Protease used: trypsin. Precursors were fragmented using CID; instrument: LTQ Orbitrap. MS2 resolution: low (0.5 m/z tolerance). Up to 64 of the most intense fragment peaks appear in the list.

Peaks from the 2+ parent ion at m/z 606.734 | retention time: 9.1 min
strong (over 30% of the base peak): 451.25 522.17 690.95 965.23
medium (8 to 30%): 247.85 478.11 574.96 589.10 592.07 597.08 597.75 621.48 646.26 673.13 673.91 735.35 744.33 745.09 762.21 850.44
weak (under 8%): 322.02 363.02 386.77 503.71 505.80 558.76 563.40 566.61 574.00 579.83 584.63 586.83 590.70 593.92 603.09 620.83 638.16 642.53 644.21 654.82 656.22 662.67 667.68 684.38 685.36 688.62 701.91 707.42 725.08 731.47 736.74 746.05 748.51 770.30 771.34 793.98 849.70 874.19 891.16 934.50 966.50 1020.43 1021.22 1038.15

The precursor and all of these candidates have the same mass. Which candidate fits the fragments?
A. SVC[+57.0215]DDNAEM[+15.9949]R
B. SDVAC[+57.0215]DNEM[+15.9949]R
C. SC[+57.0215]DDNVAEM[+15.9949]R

SC[+57.0215]DDNVAEM[+15.9949]R (C). Per candidate, the matched b and y ions number 8 for A, 7 for B and 16 for C.

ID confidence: confident, 99%
Ions assigned: b2 at 247.85, y2 at 322.02, b3 at 363.02, y3 at 451.25, b4 at 478.11, y4 at 522.17, b5-H2O at 574.00, b5-NH3 at 574.96, b5 at 592.07, precursor-H2O++ at 597.75, y5 at 621.48, b6-H2O at 673.13, b6 at 690.95, y6 at 735.35, b7-H2O at 744.33, b7-NH3 at 745.09, b7-NH3 isotope at 746.05, b7 at 762.21, y7 at 850.44, b8-NH3 at 874.19, b8 at 891.16, y8 at 965.23, b9-H2O at 1020.43, b9-NH3 at 1021.22, b9 at 1038.15